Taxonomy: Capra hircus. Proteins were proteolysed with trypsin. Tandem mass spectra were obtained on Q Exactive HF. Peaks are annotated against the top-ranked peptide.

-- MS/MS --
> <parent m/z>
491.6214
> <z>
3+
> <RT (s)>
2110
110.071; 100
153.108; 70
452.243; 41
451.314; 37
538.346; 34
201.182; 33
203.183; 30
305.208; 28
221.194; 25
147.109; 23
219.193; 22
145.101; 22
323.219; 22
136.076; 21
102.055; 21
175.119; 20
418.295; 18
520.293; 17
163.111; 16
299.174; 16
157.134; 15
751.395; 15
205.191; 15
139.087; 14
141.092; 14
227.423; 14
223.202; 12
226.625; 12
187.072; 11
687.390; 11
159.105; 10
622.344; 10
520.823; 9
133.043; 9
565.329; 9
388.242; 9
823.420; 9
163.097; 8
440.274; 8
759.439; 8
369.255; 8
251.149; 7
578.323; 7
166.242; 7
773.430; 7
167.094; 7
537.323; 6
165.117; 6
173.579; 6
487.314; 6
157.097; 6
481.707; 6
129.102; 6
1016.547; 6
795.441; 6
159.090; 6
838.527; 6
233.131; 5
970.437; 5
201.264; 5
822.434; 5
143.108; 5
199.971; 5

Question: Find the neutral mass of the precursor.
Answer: By the relation M = (m/z − 1.00728) × 3, M is 1471.842 Da.

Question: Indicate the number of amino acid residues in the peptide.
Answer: It contains 8 residues.

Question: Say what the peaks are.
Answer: 102.055: Imm-E; 451.314: y(1); 452.243: b(1); 538.346: y(2); 565.329: b(2); 622.344: b(3); 687.390: b(4)-CH4SO; 751.395: b(4); 822.434: b(5)

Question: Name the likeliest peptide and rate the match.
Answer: [iTRAQ8plex]-M[Oxidation]LGEALSK[iTRAQ8plex]
Match confidence: near certain
Alternative assignments: none found

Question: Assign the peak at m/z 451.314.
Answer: m/z 451.314 is assigned as y(1), that is, the last residue (K), charge 1+.